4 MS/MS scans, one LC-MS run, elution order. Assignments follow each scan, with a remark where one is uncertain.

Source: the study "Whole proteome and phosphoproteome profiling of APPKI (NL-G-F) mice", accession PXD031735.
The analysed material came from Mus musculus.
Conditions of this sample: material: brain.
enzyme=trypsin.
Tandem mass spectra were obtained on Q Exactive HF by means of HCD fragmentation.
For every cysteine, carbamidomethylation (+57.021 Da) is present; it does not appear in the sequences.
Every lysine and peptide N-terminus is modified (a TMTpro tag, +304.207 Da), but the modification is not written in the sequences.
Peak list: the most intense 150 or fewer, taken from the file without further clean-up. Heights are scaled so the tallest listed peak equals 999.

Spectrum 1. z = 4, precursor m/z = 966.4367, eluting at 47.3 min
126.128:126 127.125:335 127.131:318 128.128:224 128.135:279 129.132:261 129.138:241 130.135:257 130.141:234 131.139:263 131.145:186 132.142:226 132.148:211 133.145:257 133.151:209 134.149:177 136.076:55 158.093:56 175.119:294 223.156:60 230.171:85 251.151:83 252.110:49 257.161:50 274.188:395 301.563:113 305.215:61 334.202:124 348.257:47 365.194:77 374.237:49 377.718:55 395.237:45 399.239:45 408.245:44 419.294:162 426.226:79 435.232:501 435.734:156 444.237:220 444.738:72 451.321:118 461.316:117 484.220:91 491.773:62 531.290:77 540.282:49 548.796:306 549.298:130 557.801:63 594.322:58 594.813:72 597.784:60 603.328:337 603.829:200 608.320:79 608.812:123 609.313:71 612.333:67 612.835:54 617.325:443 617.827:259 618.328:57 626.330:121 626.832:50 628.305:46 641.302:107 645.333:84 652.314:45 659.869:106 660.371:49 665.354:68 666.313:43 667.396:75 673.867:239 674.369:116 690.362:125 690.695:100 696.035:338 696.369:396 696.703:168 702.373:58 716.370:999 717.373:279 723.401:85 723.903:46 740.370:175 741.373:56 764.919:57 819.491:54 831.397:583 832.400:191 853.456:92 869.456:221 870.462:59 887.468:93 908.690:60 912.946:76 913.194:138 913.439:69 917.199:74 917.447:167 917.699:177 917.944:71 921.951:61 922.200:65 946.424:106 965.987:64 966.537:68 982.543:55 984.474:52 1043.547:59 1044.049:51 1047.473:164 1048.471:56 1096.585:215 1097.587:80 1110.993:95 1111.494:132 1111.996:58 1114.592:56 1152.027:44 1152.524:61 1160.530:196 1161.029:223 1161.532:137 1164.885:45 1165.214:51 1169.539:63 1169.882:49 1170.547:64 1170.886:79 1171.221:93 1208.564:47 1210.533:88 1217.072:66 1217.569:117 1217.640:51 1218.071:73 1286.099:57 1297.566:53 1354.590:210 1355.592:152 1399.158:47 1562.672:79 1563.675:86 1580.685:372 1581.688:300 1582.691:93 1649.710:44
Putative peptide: RHS(ph)SDINHLVTQGRES(ph)PEGSYTDDANQEVR as its M+1 isotope (fairly confident, 90%); RHSS(ph)DINHLVTQGRES(ph)PEGSYTDDANQEVR as its M+1 isotope (doubtful, 5%)
Too few site-determining ions to place the modification firmly.
PTMs: phosphorylation on S3 and phosphorylation on S16
Ions assigned (best match):
* 126.128 = tag reporter
* 127.125 = tag reporter
* 127.131 = tag reporter
* 128.128 = tag reporter
* 128.135 = tag reporter
* 129.132 = tag reporter
* 129.138 = tag reporter
* 130.135 = tag reporter
* 130.141 = tag reporter
* 131.139 = tag reporter
* 131.145 = tag reporter
* 132.142 = tag reporter
* 132.148 = tag reporter
* 133.145 = tag reporter
* 133.151 = tag reporter
* 134.149 = tag reporter
* 136.076 = Imm-Y
* 158.093 = y(1)-NH3+
* 175.119 = y(1)+
* 223.156 = internal HL-CO
* 251.151 = internal HL
* 252.110 = internal NH
* 257.161 = y(2)-NH3+
* 274.188 = y(2)+
* 305.215 = intact tag
* 334.202 = b(3)-H3PO4++
* 365.194 = internal INH
* 377.718 = b(4)-H3PO4++
* 435.232 = b(5)-H3PO4++
* 435.734 = b(5)-H3PO4++ iso1
* 461.316 = b(1)+
* 484.220 = b(5)++
* 491.773 = b(6)-H3PO4++
* 531.290 = y(4)+
* 548.796 = b(7)-H3PO4++
* 549.298 = b(7)-H3PO4++ iso1
* 597.784 = b(7)++
* 617.325 = b(8)-H3PO4++
* 617.827 = b(8)-H3PO4++ iso1
* 618.328 = b(8)-H3PO4++ iso2
* 628.305 = y(5)-NH3+
* 645.333 = y(5)+
* 666.313 = b(8)++
* 667.396 = b(3)-H3PO4+
* 673.867 = b(9)-H3PO4++
* 674.369 = b(9)-H3PO4++ iso1
* 716.370 = y(6)+
* 717.373 = y(6)+ iso1
* 723.401 = b(10)-H3PO4++
* 723.903 = b(10)-H3PO4++ iso1
* 831.397 = y(7)+
* 832.400 = y(7)+ iso1
* 869.456 = b(5)-H3PO4+
* 870.462 = b(5)-H3PO4+ iso1
* 946.424 = y(8)+
* 982.543 = b(6)-H3PO4+
* 1047.473 = y(9)+
* 1048.471 = y(9)+ iso1
* 1096.585 = b(7)-H3PO4+
* 1097.587 = b(7)-H3PO4+ iso1
* 1110.993 = y(20)-H3PO4++
* 1111.494 = y(20)-H3PO4++ iso1
* 1111.996 = y(20)-H3PO4++ iso2
* 1160.530 = y(21)-H3PO4++
* 1161.029 = y(21)-H3PO4++ iso1
* 1161.532 = y(21)-H3PO4++ iso2
* 1210.533 = y(10)+
* 1217.072 = y(22)-H3PO4++
* 1217.569 = y(22)-H3PO4++ iso1
* 1218.071 = y(22)-H3PO4++ iso2
* 1297.566 = y(11)+
* 1354.590 = y(12)+
* 1355.592 = y(12)+ iso1
* 1399.158 = y(25)-H3PO4++
* 1562.672 = y(14)-H2O+
* 1563.675 = y(14)-H2O+ iso1
* 1580.685 = y(14)+
* 1581.688 = y(14)+ iso1
* 1582.691 = y(14)+ iso2
* 1649.710 = y(15)-H3PO4+

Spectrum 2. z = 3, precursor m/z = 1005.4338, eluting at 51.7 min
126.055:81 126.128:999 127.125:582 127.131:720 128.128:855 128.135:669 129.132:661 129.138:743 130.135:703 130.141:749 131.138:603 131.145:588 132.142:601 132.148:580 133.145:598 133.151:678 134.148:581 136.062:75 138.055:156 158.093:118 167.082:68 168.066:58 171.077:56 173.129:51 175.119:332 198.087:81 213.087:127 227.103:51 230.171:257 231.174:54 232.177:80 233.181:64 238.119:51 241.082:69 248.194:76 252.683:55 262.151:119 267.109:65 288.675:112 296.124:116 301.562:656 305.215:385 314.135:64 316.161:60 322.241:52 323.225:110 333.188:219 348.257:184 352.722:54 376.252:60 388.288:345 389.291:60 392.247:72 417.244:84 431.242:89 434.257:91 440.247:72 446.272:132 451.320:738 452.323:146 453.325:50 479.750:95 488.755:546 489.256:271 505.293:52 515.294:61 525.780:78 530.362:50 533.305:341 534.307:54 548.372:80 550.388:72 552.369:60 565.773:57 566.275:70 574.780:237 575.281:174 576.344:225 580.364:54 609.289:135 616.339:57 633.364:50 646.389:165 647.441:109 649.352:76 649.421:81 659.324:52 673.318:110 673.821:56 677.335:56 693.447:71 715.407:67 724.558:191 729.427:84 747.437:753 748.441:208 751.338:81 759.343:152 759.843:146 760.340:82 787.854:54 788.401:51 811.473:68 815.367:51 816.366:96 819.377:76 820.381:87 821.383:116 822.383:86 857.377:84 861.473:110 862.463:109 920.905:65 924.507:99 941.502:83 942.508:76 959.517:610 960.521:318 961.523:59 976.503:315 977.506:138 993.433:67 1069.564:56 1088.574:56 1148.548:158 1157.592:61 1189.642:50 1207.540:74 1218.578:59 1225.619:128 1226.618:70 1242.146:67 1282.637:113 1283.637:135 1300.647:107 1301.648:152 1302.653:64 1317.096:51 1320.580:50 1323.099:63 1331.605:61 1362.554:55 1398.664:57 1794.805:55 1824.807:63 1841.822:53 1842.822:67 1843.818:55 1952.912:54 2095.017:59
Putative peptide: RDGVEDGDS(ph)QGDGSS(ph)QPDTISIASR as its M+1 isotope (tentative, 50%); RDGVEDGDS(ph)QGDGS(ph)SQPDTISIASR as its M+1 isotope (tentative, 50%)
Too few site-determining ions to place the modification firmly.
Ions assigned (best match):
* 126.128 = tag reporter
* 127.125 = tag reporter
* 127.131 = tag reporter
* 128.128 = tag reporter
* 128.135 = tag reporter
* 129.132 = tag reporter
* 129.138 = tag reporter
* 130.135 = tag reporter
* 130.141 = tag reporter
* 131.138 = tag reporter
* 131.145 = tag reporter
* 132.142 = tag reporter
* 132.148 = tag reporter
* 133.145 = tag reporter
* 133.151 = tag reporter
* 134.148 = tag reporter
* 158.093 = y(1)-NH3+
* 175.119 = y(1)+
* 213.087 = internal PD
* 262.151 = y(2)+
* 288.675 = b(2)++
* 296.124 = internal PDT-H2O
* 305.215 = intact tag
* 314.135 = internal PDT
* 316.161 = y(3)-NH3+
* 333.188 = y(3)+
* 431.242 = b(5)++
* 446.272 = y(4)+
* 479.750 = b(6)-H2O++
* 488.755 = b(6)++
* 489.256 = b(6)++ iso1
* 515.294 = y(5)-H2O+
* 533.305 = y(5)+
* 534.307 = y(5)+ iso1
* 565.773 = b(8)-H2O++
* 566.275 = b(8)-H2O++ iso1
* 574.780 = b(8)++
* 575.281 = b(8)++ iso1
* 576.344 = b(2)+
* 609.289 = b(9)-H3PO4++
* 616.339 = b(3)-NH3+
* 633.364 = b(3)+
* 646.389 = y(6)+
* 673.318 = b(10)-H3PO4++
* 673.821 = b(10)-H3PO4++ iso1
* 715.407 = b(4)-NH3+
* 729.427 = y(7)-H2O+
* 747.437 = y(7)+
* 748.441 = y(7)+ iso1
* 759.343 = b(12)-H3PO4++
* 759.843 = b(12)-H3PO4++ iso1
* 760.340 = b(12)-H3PO4++ iso2
* 787.854 = b(13)-H3PO4++
* 861.473 = b(5)+
* 862.463 = y(8)+
* 941.502 = y(9)-H2O+
* 942.508 = y(9)-H2O+ iso1
* 959.517 = y(9)+
* 960.521 = y(9)+ iso1
* 961.523 = y(9)+ iso2
* 976.503 = b(6)+
* 977.506 = b(6)+ iso1
* 1069.564 = y(10)-H2O+
* 1148.548 = b(8)+
* 1300.647 = y(13)-H3PO4+
* 1301.648 = y(13)-H3PO4+ iso1
* 1302.653 = y(13)-H3PO4+ iso2

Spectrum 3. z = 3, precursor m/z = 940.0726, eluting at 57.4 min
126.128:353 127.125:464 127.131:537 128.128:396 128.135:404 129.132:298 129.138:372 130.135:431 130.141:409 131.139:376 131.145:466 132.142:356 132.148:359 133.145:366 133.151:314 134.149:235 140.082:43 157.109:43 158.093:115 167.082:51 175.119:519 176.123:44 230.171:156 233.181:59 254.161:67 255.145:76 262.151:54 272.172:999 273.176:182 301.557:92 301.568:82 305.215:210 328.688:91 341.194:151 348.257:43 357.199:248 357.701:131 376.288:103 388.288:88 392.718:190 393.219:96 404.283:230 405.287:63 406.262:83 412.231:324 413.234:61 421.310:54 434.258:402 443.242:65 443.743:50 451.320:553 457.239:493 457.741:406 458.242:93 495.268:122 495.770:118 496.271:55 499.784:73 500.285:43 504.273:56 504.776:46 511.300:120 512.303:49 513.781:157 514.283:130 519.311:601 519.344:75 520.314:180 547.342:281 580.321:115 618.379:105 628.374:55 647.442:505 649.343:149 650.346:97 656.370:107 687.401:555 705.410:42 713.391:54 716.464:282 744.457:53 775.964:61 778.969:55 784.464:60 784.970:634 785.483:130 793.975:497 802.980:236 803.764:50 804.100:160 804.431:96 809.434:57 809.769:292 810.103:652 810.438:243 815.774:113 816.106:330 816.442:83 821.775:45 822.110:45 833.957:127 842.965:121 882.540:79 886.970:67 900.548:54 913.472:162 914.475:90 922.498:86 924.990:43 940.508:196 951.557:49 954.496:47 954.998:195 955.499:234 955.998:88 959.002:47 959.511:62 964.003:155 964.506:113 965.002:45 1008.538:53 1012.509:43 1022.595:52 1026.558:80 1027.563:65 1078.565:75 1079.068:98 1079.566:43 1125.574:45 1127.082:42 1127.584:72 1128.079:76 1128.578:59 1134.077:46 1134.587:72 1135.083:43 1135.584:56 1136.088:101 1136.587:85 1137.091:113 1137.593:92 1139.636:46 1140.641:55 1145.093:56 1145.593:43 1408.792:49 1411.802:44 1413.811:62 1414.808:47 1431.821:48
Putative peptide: VDHGAEIITQS(ph)PSRS(ph)S(ph)VAS(ph)PR (doubtful, 20%); VDHGAEIITQS(ph)PS(ph)RSS(ph)VAS(ph)PR (doubtful, 15%); VDHGAEIITQS(ph)PS(ph)RS(ph)SVAS(ph)PR (doubtful, 15%); VDHGAEIITQSPS(ph)RS(ph)S(ph)VAS(ph)PR (doubtful, 10%)
Too few site-determining ions to place the modification firmly.
Ions assigned (best match):
* 126.128 = tag reporter
* 127.125 = tag reporter
* 127.131 = tag reporter
* 128.128 = tag reporter
* 128.135 = tag reporter
* 129.132 = tag reporter
* 129.138 = tag reporter
* 130.135 = tag reporter
* 130.141 = tag reporter
* 131.139 = tag reporter
* 131.145 = tag reporter
* 132.142 = tag reporter
* 132.148 = tag reporter
* 133.145 = tag reporter
* 133.151 = tag reporter
* 134.149 = tag reporter
* 157.109 = y(1)-H2O+
* 158.093 = y(1)-NH3+
* 175.119 = y(1)+
* 176.123 = y(1)+ iso1
* 254.161 = y(2)-H2O+
* 255.145 = y(2)-NH3+
* 272.172 = y(2)+
* 273.176 = y(2)+ iso1
* 305.215 = intact tag
* 328.688 = b(3)++
* 341.194 = y(3)-H3PO4+
* 357.199 = b(4)++
* 357.701 = b(4)++ iso1
* 376.288 = a(1)+
* 392.718 = b(5)++
* 393.219 = b(5)++ iso1
* 404.283 = b(1)+
* 405.287 = b(1)+ iso1
* 412.231 = y(4)-H3PO4+
* 413.234 = y(4)-H3PO4+ iso1
* 457.239 = b(6)++
* 457.741 = b(6)++ iso1
* 458.242 = b(6)++ iso2
* 511.300 = y(5)-H3PO4+
* 512.303 = y(5)-H3PO4+ iso1
* 513.781 = b(7)++
* 514.283 = b(7)++ iso1
* 519.311 = b(2)+
* 520.314 = b(2)+ iso1
* 628.374 = a(3)+
* 656.370 = b(3)+
* 713.391 = b(4)+
* 913.472 = b(6)+
* 914.475 = b(6)+ iso1
* 1008.538 = b(7)-H2O+
* 1026.558 = b(7)+
* 1027.563 = b(7)+ iso1
* 1139.636 = b(8)+
* 1140.641 = b(8)+ iso1

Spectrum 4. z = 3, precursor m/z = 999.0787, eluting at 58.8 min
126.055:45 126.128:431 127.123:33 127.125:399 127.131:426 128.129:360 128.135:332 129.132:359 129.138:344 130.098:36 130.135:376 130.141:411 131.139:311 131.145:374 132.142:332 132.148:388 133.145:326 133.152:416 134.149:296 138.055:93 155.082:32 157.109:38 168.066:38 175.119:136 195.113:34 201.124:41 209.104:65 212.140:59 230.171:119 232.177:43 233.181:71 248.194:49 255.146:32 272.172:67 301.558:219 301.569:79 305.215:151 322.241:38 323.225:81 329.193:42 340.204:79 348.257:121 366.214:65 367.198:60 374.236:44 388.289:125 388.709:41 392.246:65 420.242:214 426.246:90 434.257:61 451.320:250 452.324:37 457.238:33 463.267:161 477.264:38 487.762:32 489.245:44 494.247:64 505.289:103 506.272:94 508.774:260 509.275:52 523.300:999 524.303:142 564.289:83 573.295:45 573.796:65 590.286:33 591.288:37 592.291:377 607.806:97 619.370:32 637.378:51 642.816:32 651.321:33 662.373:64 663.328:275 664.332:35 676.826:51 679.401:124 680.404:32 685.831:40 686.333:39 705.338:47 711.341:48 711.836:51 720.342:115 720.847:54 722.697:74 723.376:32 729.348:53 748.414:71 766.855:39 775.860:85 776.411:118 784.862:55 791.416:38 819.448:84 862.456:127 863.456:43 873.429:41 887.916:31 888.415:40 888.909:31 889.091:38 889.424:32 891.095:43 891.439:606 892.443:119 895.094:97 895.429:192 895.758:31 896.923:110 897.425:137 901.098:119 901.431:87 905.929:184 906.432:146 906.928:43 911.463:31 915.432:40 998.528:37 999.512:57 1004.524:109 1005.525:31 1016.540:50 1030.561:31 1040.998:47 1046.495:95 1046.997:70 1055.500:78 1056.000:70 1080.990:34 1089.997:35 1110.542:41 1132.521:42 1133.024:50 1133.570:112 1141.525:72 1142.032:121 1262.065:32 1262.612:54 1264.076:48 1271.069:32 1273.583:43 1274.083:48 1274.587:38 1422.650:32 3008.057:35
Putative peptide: DGDALDLEES(ph)S(ph)SS(ph)EHAERPPGPR (leaning, 70%); DGDALDLEES(ph)SS(ph)S(ph)EHAERPPGPR (doubtful, 10%); DGDALDLEESS(ph)S(ph)S(ph)EHAERPPGPR (doubtful, 10%)
Too few site-determining ions to place the modification firmly.
Ions assigned (best match):
* 126.128 = tag reporter
* 127.123 = tag reporter
* 127.125 = tag reporter
* 127.131 = tag reporter
* 128.129 = tag reporter
* 128.135 = tag reporter
* 129.132 = tag reporter
* 129.138 = tag reporter
* 130.135 = tag reporter
* 130.141 = tag reporter
* 131.139 = tag reporter
* 131.145 = tag reporter
* 132.142 = tag reporter
* 132.148 = tag reporter
* 133.145 = tag reporter
* 133.152 = tag reporter
* 134.149 = tag reporter
* 155.082 = internal PG
* 157.109 = y(1)-H2O+
* 175.119 = y(1)+
* 195.113 = internal PP
* 209.104 = internal HA
* 255.146 = y(2)-NH3+
* 272.172 = y(2)+
* 305.215 = intact tag
* 329.193 = y(3)+
* 340.204 = y(6)++
* 392.246 = a(1)+
* 420.242 = b(1)+
* 426.246 = y(4)+
* 477.264 = b(2)+
* 494.247 = internal HAER
* 506.272 = y(5)-NH3+
* 508.774 = y(9)++
* 509.275 = y(9)++ iso1
* 523.300 = y(5)+
* 524.303 = y(5)+ iso1
* 573.295 = y(10)++
* 592.291 = b(3)+
* 607.806 = y(11)-H3PO4++
* 651.321 = y(12)-H3PO4++
* 662.373 = y(6)-NH3+
* 663.328 = b(4)+
* 664.332 = b(4)+ iso1
* 679.401 = y(6)+
* 680.404 = y(6)+ iso1
* 748.414 = a(5)+
* 776.411 = b(5)+
* 791.416 = y(7)-NH3+
* 862.456 = y(8)-NH3+
* 863.456 = y(8)-NH3+ iso1
* 873.429 = b(6)-H2O+
* 891.439 = b(6)+
* 892.443 = b(6)+ iso1
* 1004.524 = b(7)+
* 1005.525 = b(7)+ iso1
* 1016.540 = y(9)+
* 1133.570 = b(8)+
* 1262.612 = b(9)+